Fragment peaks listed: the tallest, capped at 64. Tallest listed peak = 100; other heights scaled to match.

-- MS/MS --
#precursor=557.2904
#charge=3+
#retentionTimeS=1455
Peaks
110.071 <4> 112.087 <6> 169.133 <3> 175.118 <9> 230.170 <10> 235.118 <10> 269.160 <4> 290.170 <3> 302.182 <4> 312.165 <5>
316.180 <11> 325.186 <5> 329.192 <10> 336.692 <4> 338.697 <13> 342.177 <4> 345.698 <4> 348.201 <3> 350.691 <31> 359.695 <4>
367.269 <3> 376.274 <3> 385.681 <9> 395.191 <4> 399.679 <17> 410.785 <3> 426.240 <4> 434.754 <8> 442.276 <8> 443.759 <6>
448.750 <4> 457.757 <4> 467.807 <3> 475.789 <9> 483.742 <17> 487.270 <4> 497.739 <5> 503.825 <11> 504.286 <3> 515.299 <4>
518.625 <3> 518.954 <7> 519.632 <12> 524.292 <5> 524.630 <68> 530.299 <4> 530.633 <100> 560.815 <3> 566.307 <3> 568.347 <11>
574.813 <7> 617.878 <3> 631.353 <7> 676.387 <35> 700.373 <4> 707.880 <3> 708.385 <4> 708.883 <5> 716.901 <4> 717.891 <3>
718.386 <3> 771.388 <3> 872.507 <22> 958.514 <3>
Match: [TMT6plex]-MNRS[Phospho]PVPHLPGR
Posterior probability: 0.99
Next best: none found
Modifications: a TMT 6/10/11-plex tag on the N-terminus and phosphorylation on S4 | Molecular formula: C66[13C]4H118N22[15N]O20PS | Precursor error: +0.4 ppm | Matched intensity: 48% | Bond coverage: 7 of 11 | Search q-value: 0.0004
Labelled peaks: 175.118 (y1), 329.192 (y3), 442.276 (y4), 290.170 (y5^2+), 676.387 (y6), 338.697 (y6^2+), 872.507 (y8), 631.353 (b3), 316.180 (b3^2+), 399.679 (b4^2+), 497.739 (b6^2+), 312.165 (y3-NH3), 700.373 (b4-H3PO4), 350.691 (b4-H3PO4^2+), 448.750 (b6-H3PO4^2+), 524.630 (p-H3PO4^3+), 235.118 (int PH), 348.201 (int PHL), 110.071 (imm. H), 112.087 (imm. R-NH3), 230.170 (whole tag)

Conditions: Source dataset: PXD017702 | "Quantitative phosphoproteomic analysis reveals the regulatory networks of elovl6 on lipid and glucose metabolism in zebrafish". Species of origin: Danio rerio. Digest: trypsin. Instrument: Q Exactive Plus (fragmentation by HCD).